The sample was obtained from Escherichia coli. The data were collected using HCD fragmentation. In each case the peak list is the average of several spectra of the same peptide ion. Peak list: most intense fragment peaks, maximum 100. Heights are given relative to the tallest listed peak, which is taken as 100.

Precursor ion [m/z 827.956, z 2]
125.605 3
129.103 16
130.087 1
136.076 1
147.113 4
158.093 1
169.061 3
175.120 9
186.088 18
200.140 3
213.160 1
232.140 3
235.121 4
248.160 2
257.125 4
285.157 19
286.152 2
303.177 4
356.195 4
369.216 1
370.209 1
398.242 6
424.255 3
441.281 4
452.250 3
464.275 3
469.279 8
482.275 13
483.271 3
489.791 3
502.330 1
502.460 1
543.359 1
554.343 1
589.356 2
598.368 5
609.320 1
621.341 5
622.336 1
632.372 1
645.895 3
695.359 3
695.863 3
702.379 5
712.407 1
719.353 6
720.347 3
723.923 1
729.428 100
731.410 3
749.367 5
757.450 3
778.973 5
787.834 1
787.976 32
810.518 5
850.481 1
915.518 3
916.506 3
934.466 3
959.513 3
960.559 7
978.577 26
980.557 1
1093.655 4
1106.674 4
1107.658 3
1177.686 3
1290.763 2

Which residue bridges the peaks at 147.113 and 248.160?
The peaks are 101.047 apart, matching threonine (T) with residue mass 101.048.

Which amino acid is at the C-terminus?
Lysine, K.

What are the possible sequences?
* GQVLAK[Phospho]PGTIKPHTK - near certain, 99%

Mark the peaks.
y1 +K (147.113) | y2 +T (248.160) | y4 +PH (482.275) | y9 (978.577) | y9++ (489.791) | b2 +GQ (186.088) | b3 +V (285.157) | b4 +L (398.242) | b5 +A (469.279) | y1-H2O (129.103) | y1-NH3 (130.087) | y9-H2O (960.559) | b2-NH3 (169.061) | b5-NH3 (452.250) | b13-NH3++ (695.863) | a2 (158.093) | a5 (441.281) | prec-H3PO4++ (778.973) | internal-PGTI (369.216) | y4 isotope (483.271)

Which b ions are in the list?
b2, b3, b4 and b5.

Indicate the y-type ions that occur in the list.
y1, y2, y4 and y9.

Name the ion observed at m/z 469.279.
Assignment for m/z 469.279: b5, i.e. the first 5 residues (GQVLA), charge 1+.

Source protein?
Elongation factor Tu 2 (tufB, P0CE48), residues 290 to 304 (not unique: other genes encoding it, 1).